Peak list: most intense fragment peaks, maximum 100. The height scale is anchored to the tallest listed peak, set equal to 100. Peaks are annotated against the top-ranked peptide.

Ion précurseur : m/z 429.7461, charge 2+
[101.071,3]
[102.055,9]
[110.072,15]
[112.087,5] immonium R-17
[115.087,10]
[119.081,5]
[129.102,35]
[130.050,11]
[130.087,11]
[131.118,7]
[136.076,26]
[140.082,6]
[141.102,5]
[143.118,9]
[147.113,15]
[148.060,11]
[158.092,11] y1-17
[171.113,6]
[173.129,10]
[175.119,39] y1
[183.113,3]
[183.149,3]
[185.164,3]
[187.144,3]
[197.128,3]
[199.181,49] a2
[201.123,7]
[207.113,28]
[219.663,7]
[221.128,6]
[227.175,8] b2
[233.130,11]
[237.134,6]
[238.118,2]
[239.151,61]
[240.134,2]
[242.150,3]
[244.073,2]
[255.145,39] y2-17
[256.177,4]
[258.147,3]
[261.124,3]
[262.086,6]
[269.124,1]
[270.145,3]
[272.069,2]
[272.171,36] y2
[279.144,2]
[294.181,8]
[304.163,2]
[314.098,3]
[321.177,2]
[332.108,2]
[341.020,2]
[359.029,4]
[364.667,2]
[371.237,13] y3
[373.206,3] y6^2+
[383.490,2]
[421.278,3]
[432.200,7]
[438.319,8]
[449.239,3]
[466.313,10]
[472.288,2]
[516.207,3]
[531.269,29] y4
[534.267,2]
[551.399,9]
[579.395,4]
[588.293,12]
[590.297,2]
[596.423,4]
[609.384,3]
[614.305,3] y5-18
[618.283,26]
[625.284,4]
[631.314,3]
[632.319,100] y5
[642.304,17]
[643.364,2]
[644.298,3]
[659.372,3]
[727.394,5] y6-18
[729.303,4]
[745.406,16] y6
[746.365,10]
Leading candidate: LLTC[Carbamidomethyl]VPR
Estimated confidence: 0.98
Next best: none
Modified residues: carbamidomethylation on C4
Chemical formula: C37H67N11O10S
Calculated mass: 857.4793 Da
Backbone bonds with an ion: 6 of 6
Source protein: Xaa-Pro dipeptidase (Pepd, Q11136)
Taxon: Mus musculus

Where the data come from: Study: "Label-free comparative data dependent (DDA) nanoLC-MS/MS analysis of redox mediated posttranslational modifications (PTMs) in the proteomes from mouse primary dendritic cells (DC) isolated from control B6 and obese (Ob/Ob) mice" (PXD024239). The specimen is from Mus musculus. Digestion of the proteins employed trypsin. Instrument = Q Exactive HF.